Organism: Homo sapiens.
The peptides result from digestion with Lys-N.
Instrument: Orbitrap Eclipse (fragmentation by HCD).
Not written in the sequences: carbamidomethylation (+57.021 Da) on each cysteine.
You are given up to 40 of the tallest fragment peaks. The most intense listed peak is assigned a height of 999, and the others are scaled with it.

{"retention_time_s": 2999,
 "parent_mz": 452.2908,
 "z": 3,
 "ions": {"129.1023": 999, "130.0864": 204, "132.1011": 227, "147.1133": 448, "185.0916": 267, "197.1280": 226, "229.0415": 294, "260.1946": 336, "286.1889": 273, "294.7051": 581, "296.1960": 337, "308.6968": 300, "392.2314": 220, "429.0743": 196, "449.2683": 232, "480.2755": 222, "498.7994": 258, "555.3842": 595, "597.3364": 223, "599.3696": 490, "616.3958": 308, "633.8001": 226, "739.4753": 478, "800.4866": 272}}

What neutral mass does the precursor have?
Evaluating 3 × (m/z − 1.00728) gives 1353.851 Da.

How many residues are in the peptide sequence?
Number of residues: 12.

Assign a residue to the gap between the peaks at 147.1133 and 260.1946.
Measured gap 113.0813 versus residue mass 113.0841: a match to leucine or isoleucine (L/I).

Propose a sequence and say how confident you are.
KARFLPSPVVIK
Chance of being right: 99%

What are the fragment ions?
mz,ion
129.1023,y1-H2O
130.0864,y1-NH3
147.1133,y1
185.0916,PS internal
197.1280,PV internal
260.1946,y2
296.1960,PVV internal
308.6968,b5(2+)
392.2314,b7-NH3(2+)
449.2683,b8(2+)
498.7994,b9(2+)
555.3842,y5
599.3696,b5-NH3
616.3958,b5
739.4753,y7
800.4866,b7

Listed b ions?
b5, b7, b8 and b9.

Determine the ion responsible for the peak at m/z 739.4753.
m/z 739.4753: y7, the last 7 residues (PSPVVIK), charge 1+.

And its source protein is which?
Cullin-3 (CUL3, Q13618), residues 731 to 742.